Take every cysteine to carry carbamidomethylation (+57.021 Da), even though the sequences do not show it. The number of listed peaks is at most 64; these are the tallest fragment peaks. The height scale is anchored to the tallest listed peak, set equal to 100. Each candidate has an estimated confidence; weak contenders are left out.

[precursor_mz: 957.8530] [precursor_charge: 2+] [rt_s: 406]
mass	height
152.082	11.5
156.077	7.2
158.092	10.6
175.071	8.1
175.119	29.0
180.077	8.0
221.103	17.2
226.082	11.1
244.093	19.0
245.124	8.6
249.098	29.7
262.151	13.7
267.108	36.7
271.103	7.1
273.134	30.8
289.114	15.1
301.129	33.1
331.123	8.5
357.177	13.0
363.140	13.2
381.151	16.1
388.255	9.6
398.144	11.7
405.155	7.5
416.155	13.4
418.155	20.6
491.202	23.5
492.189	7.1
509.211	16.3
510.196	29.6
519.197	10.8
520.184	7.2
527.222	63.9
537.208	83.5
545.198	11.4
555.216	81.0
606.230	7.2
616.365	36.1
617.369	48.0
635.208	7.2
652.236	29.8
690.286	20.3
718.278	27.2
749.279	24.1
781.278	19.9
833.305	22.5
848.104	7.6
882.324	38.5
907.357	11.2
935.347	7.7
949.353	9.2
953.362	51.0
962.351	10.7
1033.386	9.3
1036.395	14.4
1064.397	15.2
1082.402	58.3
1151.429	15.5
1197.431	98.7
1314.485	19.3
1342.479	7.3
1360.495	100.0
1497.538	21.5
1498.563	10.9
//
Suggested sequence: SSNEHYDEATEDS(+27.99)CSR
ID confidence: 85%
Monoisotopic mass: 1913.6970 Da; Share of listed intensity explained: 76%; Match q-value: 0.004; Neutral mass: 1913.691 Da
Ion assignments: 175.119 [y1]; 262.151 [y2]; 537.208 [y4]; 652.236 [y5]; 781.278 [y6]; 882.324 [y7]; 953.362 [y8]; 1082.402 [y9]; 1197.431 [y10]; 1360.495 [y11]; 749.279 [y12²⁺]; 175.071 [b2]; 289.114 [b3]; 418.155 [b4]; 555.216 [b5]; 718.278 [b6]; 833.305 [b7]; 962.351 [b8]; 1033.386 [b9]; 158.092 [y1-NH3]; 245.124 [y2-NH3]; 405.155 [y3-NH3]; 519.197 [y4-H2O]; 520.184 [y4-NH3]; 635.208 [y5-NH3]; 935.347 [y8-H2O]; 1064.397 [y9-H2O]; 1342.479 [y11-H2O]; 271.103 [b3-H2O]; 527.222 [a5]; 690.286 [a6]; 226.082 [internal NE-H2O]; 244.093 [internal NE]; 249.098 [internal EH-H2O]; 267.108 [internal EH]; 273.134 [internal HY-CO]; 301.129 [internal HY]; 331.123 [internal SNE]; 363.140 [internal NEH-H2O]; 381.151 [internal NEH]; 416.155 [internal HYD]; 545.198 [internal EHYD]

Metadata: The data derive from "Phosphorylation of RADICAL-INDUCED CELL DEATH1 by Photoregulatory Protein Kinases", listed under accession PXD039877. The material is from Arabidopsis thaliana. Experimental condition: material: recombinant GST-RCD1 protein; treatment: in vitro kinase assay with GST-PPK3; extract: TiO2 phosphopeptide enrichment. The proteins underwent trypsin digestion. Instrument: Q Exactive HF; fragmentation: HCD.